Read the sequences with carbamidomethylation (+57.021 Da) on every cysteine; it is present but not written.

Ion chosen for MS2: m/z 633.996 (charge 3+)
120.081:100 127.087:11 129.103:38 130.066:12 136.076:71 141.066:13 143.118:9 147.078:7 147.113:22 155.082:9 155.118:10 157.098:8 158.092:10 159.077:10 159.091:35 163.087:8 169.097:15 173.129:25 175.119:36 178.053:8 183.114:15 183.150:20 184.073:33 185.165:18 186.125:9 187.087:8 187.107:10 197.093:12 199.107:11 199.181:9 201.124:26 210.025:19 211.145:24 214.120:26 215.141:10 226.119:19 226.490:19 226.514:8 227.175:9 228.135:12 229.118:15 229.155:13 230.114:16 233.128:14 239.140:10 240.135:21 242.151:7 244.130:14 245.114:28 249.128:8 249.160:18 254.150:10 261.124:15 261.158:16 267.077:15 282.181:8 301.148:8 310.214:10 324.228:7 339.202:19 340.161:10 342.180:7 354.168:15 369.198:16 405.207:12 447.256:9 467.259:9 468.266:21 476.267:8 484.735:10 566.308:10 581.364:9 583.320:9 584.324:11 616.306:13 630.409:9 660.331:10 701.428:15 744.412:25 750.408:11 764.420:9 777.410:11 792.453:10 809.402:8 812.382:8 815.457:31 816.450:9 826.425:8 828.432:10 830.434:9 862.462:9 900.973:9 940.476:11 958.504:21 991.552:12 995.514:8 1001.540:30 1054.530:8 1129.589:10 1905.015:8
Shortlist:
* VNLDTDLQWAYLVGHR: 0.99
Mods: none | Chemical formula: C86H130N24O25 | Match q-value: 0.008 | Precursor neutral mass: 1898.966 Da | Order not shown by the fragments: L3-L7, Y11-L12, G14-H15
Interpreted peaks:
ion	m/z
y(1)	175.119
y(3)	369.198
y(4)	468.266
y(6)	744.412
y(7)	815.457
y(8)	1001.540
y(9)	1129.589
y(15)^2	900.973
b(2)	214.120
y(1)-NH3	158.092
b(2)-NH3	197.093
a(2)	186.125
imm. Y	136.076
imm. W	159.091

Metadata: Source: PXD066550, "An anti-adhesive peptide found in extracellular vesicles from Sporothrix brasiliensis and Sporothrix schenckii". Sample species: Sporothrix sp. Protease: trypsin. Measured on Orbitrap Exploris 480 (HCD).